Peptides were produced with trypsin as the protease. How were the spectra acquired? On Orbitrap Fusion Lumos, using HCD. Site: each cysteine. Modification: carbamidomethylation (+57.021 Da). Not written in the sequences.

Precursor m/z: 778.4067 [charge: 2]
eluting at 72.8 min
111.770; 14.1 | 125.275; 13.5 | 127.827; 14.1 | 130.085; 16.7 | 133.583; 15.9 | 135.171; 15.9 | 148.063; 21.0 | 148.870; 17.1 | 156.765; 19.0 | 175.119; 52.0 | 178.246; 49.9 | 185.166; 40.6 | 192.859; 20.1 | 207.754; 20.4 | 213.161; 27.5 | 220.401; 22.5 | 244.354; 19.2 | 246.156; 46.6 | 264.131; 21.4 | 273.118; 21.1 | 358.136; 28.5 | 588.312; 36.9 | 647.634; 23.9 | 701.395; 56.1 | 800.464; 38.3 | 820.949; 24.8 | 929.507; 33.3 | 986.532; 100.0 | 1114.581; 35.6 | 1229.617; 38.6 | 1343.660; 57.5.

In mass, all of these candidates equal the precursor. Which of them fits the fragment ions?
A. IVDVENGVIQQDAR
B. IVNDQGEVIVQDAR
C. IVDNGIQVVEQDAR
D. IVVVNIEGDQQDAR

Option B, IVNDQGEVIVQDAR. b and y ion matches: 4 for A, 11 for B, 5 for C and 4 for D.

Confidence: 0.99
Fragment annotation:
175.12  y1
185.17  a2
213.16  b2
246.16  y2
358.14  NDQ internal
588.31  y5
701.40  y6
800.46  y7
929.51  y8
986.53  y9
1114.58  y10
1229.62  y11
1343.66  y12